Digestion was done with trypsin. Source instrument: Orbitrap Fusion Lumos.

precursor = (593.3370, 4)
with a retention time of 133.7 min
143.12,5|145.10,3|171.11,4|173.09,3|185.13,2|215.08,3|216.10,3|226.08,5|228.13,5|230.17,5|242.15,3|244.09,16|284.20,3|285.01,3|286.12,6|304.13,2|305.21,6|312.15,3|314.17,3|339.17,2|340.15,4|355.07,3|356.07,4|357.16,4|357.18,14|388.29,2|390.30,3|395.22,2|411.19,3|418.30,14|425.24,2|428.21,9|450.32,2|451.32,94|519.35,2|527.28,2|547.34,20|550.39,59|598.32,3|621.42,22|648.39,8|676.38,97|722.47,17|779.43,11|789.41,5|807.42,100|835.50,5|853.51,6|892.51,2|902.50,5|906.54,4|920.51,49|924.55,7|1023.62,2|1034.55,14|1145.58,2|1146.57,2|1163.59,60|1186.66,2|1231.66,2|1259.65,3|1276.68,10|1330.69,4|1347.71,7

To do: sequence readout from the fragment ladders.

The precursor at m/z 593.3370 with charge 4+ has a neutral mass of 2369.319 Da.

Stepping through the y ions from the C-terminus, beginning from water plus a proton (19.018):
y1 451.32: +432.30 = K(+304.21)
y2 550.39: +99.07 = V
y3 621.42: +71.03 = A
y4 722.47: +101.05 = T
y5 853.51: +131.04 = M
y6 924.55: +71.04 = A
y7 1023.62: +99.07 = V
Intact peptide (MH+) less the final y ion: 1346.71 = an unresolved gap

b series, N-terminal residue first, counted from a proton (1.007):
b1 418.30: +417.29 = L/I with the terminal +304.21
b2 547.34: +129.04 = E
b3 676.38: +129.04 = E
b4 807.42: +131.04 = M
b5 920.51: +113.09 = L/I
b6 1034.55: +114.04 = N
b7 1163.59: +129.04 = E
b8 1276.68: +113.09 = L/I
b9 1347.71: +71.03 = A

Peptide matched to the spectrum: (tmtpro)-LEEMINELAVAMTAVK(tmtpro), computed mass 2369.320 Da. Telling L from I takes more than these masses.

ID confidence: 99%
Labelled peaks:
451.32,y1
550.39,y2
621.42,y3
722.47,y4
853.51,y5
924.55,y6
1023.62,y7
418.30,b1
547.34,b2
676.38,b3
807.42,b4
920.51,b5
1034.55,b6
1163.59,b7
1276.68,b8
1347.71,b9
835.50,y5-H2O
906.54,y6-H2O
789.41,b4-H2O
902.50,b5-H2O
1145.58,b7-H2O
1146.57,b7-NH3
1259.65,b8-NH3
1330.69,b9-NH3
390.30,a1
519.35,a2
648.39,a3
779.43,a4
892.51,a5
143.12,int AV-CO
145.10,int TA-CO
171.11,int AV
173.09,int TA
185.13,int LA
216.10,int NE-CO
226.08,int NE-H2O
228.13,int IN
242.15,int AVA
244.09,int NE
284.20,int LAV
286.12,int AMT-H2O
304.13,int AMT
314.17,int ELA
339.17,int INE-H2O
357.18,int INE
428.21,int NELA
305.21,cleaved tag